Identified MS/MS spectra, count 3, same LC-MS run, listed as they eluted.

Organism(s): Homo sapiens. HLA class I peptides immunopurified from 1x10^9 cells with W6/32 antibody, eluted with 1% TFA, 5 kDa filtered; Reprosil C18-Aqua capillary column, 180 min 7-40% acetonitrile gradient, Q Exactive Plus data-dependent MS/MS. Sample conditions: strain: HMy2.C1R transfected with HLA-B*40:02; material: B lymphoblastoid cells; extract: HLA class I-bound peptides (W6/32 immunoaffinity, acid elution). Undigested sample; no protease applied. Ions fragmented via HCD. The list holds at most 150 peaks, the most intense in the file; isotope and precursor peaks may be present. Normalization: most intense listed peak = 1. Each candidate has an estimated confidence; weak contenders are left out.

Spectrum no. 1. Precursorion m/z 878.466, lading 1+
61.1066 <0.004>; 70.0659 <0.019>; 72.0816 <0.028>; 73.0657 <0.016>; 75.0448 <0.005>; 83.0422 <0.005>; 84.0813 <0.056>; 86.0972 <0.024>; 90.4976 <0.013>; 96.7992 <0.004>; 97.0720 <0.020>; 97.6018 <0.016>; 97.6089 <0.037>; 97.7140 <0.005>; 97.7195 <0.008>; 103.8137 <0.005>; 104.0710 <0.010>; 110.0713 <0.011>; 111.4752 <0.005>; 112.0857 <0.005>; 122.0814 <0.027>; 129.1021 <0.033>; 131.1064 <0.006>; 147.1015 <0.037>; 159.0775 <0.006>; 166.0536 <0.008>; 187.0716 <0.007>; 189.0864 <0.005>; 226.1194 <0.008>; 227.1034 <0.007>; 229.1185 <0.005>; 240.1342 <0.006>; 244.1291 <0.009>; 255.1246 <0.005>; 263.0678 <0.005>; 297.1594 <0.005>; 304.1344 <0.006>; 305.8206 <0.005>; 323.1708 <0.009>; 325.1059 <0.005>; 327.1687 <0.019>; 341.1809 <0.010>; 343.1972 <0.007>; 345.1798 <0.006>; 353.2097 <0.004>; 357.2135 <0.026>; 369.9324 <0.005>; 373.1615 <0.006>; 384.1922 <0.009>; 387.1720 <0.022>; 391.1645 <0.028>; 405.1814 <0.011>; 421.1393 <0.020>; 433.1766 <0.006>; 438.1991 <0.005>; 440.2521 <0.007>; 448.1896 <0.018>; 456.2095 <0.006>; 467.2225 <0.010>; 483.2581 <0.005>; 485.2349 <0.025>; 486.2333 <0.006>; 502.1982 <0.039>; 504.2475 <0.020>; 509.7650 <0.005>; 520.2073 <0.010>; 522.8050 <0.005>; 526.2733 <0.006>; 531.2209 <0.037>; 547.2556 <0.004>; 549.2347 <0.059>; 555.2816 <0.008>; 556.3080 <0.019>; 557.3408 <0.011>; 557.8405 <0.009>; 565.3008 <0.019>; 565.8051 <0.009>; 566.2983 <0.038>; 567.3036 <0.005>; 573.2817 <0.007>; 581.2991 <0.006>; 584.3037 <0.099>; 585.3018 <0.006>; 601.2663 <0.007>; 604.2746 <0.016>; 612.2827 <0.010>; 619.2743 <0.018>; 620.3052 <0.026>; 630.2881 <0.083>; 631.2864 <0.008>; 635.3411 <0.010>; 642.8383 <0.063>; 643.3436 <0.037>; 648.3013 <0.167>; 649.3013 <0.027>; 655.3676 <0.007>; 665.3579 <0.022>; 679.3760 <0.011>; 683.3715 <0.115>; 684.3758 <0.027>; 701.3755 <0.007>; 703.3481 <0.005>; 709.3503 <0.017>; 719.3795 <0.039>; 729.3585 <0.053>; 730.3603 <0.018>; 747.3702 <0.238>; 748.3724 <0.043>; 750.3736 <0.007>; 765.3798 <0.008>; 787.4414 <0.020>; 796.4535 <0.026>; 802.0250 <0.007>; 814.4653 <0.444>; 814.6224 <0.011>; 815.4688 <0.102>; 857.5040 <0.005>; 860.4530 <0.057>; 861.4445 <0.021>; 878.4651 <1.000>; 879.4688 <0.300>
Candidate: KDM(+15.99)GTVVL, 99%
Formula: C37H67N9O13S
Intensity explained: 76%
Residues the ladder does not order: none
Fragment matches:
mz,ion
72.0816,imm(V)
84.0813,imm(K-NH3)
86.0972,imm(L/I)
244.1291,b2
327.1687,b3-CH4SO
357.2135,int GTVV
391.1645,b3
405.1814,int M(+15.99)GTV
421.1393,int DM(+15.99)GT
448.1896,b4
485.2349,b5-CH4SO
531.2209,b5-H2O
549.2347,b5
584.3037,b6-CH4SO
585.3018,b6-CH4SO isotope
620.3052,a6
630.2881,b6-H2O
631.2864,b6-H2O isotope
635.3411,y6
648.3013,b6
649.3013,b6 isotope
683.3715,b7-CH4SO
684.3758,b7-CH4SO isotope
719.3795,a7
729.3585,b7-H2O
730.3603,b7-H2O isotope
747.3702,b7
748.3724,b7 isotope
750.3736,y7
814.4653,prec-CH4SO
815.4688,prec-CH4SO isotope
860.4530,prec-H2O
861.4445,prec-NH3
878.4651,prec
879.4688,prec isotope

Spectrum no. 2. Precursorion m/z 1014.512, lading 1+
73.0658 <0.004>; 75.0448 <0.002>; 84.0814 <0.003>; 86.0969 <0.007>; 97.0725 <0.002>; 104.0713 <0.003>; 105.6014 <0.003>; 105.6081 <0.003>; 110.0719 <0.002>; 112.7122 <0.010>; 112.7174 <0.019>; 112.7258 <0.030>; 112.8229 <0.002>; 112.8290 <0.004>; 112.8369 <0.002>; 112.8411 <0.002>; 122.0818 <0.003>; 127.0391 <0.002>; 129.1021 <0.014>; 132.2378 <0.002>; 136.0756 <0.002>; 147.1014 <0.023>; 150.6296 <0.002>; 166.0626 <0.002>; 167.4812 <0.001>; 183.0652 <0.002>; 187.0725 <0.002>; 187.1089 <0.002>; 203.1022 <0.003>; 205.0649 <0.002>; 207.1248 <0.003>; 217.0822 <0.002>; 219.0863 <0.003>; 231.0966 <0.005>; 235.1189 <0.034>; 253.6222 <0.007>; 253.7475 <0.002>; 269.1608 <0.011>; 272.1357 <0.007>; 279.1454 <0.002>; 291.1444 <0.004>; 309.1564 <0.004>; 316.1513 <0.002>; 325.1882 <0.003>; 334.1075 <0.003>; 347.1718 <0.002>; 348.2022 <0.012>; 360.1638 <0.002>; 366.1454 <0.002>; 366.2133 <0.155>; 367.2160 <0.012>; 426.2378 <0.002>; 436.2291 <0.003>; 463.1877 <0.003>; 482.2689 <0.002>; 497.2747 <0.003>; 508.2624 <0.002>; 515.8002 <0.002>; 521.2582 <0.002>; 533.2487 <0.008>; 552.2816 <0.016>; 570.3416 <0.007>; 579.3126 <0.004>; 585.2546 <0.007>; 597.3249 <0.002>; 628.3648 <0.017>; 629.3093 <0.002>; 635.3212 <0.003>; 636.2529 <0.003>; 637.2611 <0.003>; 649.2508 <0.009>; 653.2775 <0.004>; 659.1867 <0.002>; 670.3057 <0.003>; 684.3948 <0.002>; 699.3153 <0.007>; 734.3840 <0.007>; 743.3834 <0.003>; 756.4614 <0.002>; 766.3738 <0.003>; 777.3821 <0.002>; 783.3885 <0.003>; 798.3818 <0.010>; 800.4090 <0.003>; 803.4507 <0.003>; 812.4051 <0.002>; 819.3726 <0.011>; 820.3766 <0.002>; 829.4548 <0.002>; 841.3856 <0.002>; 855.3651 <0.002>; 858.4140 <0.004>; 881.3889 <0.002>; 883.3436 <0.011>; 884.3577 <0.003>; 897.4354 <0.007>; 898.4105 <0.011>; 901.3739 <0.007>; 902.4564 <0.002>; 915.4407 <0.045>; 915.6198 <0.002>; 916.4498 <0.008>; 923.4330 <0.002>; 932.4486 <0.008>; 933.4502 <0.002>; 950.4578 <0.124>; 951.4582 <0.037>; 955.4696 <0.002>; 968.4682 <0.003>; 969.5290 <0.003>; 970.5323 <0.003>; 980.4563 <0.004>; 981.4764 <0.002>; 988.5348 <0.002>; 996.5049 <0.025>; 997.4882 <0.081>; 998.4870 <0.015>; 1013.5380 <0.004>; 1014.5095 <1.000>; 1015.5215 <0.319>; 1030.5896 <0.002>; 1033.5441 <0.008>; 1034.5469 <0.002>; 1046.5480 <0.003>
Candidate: RDFNHINV, 98%
Formula: C44H67N15O13
Intensity explained: 63%
Residues the ladder does not order: F3-N4
Fragment matches:
mz,ion
86.0969,imm(L/I)
110.0719,imm(H)
272.1357,b2
482.2689,y4
533.2487,b4
653.2775,b5-NH3
670.3057,b5
743.3834,y6
766.3738,b6-NH3
783.3885,b6
841.3856,y7-NH3
858.4140,y7
897.4354,b7
996.5049,prec-H2O
997.4882,prec-NH3
998.4870,prec-NH3 isotope
1014.5095,prec
1015.5215,prec isotope
Another precursor seems to contribute: SEVM(+15.99)GEPHL (1+, m/z 1014.46): b2 217.0822, y2 269.1608, b3 316.1513, y3 366.2133, b4 463.1877, y5 552.2816, b6 649.2508, y6 699.3153, y7 798.3818

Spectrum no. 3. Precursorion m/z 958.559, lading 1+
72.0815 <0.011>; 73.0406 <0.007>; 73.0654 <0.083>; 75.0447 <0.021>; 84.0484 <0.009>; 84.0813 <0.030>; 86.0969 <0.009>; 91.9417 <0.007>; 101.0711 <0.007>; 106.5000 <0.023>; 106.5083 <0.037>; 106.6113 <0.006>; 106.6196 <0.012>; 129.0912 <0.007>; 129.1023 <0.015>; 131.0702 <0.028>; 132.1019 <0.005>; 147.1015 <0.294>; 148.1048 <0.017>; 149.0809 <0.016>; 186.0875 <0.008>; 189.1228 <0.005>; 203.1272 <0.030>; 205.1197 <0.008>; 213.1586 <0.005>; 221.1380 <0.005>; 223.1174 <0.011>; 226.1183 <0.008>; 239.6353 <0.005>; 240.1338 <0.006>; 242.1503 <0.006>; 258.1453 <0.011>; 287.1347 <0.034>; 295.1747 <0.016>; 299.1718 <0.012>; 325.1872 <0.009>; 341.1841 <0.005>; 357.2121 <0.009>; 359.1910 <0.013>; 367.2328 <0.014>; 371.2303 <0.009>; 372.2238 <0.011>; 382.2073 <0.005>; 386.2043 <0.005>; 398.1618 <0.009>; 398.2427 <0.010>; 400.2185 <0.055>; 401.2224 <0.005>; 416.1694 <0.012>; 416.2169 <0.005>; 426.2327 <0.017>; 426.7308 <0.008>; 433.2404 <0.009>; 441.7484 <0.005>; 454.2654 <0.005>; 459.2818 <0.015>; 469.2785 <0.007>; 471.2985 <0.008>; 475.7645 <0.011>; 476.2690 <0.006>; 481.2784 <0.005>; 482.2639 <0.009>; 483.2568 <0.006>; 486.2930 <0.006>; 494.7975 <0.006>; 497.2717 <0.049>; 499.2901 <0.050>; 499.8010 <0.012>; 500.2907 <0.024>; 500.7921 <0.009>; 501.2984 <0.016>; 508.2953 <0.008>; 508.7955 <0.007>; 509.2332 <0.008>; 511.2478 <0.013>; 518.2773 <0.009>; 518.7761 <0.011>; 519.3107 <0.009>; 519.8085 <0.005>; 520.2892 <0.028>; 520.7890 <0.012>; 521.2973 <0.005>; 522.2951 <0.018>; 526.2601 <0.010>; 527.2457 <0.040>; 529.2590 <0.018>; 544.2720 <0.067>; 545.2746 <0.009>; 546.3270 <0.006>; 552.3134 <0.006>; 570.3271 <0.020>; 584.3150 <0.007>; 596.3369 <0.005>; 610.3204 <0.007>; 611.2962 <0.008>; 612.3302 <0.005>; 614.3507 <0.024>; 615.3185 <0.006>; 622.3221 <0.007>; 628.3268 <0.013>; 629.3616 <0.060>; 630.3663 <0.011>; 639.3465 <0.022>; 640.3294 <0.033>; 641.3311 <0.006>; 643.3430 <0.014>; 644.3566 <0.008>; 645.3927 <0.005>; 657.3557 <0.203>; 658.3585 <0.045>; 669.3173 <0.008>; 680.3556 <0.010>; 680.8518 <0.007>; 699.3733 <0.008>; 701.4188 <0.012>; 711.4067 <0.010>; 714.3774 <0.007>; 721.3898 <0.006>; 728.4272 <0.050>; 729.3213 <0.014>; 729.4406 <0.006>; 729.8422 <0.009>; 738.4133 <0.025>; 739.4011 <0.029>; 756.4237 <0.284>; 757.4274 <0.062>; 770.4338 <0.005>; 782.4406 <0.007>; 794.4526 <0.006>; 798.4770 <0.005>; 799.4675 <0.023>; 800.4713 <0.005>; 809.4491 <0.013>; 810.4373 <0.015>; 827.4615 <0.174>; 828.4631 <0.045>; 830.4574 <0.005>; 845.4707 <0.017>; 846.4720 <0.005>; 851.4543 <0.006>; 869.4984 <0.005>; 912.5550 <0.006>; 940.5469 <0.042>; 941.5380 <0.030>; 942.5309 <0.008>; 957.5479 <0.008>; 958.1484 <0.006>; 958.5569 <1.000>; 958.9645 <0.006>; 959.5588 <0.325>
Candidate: KETGQIVAI, 99%
Formula: C42H75N11O14
Intensity explained: 65%
Residues the ladder does not order: none
Fragment matches:
mz,ion
72.0815,imm(V)
84.0813,imm(K-NH3)
86.0969,imm(L/I)
101.0711,imm(Q)
132.1019,y1
258.1453,b2
287.1347,int TGQ
299.1718,int GQI
359.1910,b3
398.2427,int GQIV
400.2185,int TGQI
401.2224,int TGQI isotope
416.2169,b4
526.2601,b5-H2O
527.2457,b5-NH3
544.2720,b5
545.2746,b5 isotope
629.3616,a6
630.3663,a6 isotope
639.3465,b6-H2O
640.3294,b6-NH3
641.3311,b6-NH3 isotope
657.3557,b6
658.3585,b6 isotope
701.4188,y7
728.4272,a7
738.4133,b7-H2O
739.4011,b7-NH3
756.4237,b7
757.4274,b7 isotope
799.4675,a8
800.4713,a8 isotope
809.4491,b8-H2O
810.4373,b8-NH3
827.4615,b8
828.4631,b8 isotope
830.4574,y8
940.5469,prec-H2O
941.5380,prec-NH3
958.5569,prec
959.5588,prec isotope